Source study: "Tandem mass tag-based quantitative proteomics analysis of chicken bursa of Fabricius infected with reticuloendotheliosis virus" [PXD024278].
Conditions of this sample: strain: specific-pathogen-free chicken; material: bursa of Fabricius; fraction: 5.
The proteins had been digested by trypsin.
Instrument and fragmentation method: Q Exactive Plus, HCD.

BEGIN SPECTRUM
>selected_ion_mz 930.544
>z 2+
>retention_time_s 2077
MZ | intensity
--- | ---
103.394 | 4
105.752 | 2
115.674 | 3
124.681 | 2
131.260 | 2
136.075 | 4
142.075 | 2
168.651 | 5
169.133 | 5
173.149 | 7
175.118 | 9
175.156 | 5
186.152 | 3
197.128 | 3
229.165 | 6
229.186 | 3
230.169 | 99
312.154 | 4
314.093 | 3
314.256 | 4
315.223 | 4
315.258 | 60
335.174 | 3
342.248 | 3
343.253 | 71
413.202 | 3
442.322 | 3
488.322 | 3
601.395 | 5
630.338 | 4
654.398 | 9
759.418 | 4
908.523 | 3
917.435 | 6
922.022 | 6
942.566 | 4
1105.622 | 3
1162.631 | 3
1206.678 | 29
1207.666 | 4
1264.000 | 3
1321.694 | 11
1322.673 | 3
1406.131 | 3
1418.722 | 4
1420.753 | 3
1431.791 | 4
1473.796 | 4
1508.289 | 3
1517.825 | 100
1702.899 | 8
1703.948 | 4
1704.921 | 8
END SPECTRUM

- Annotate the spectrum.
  {"y(1)": 175.118, "y(4)": 488.322, "y(5)": 601.395, "y(8)": 942.566, "y(9)": 1105.622, "y(10)": 1206.678, "y(11)": 1321.694, "y(12)": 1420.753, "y(13)": 1517.825, "y(13)++": 759.418, "b(1)": 343.253, "b(4)": 654.398, "b(11)": 1473.796, "a(1)": 315.258, "p-NH3++": 922.022, "int PV-CO": 169.133, "int PV": 197.128, "int PVD": 312.154, "int PVDT": 413.202, "Y immonium": 136.075, "tag ion": 230.169}

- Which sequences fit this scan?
  [TMT6plex]-IPVDTYNNILTVLR
Confidence in the match: almost certain, 99%

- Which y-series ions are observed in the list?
  y1, y4, y5, y8, y9, y10, y11, y12 and y13.

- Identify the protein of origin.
  Vacuolar protein sorting-associated protein 35 (VPS35, A0A8V0ZWE2), residues 404 to 417; it is shared, with other genes numbering 1.

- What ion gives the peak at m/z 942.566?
  m/z 942.566 represents y(8), namely the last 8 residues (NNILTVLR), charge 1+.

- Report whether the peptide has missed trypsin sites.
  Count: 0.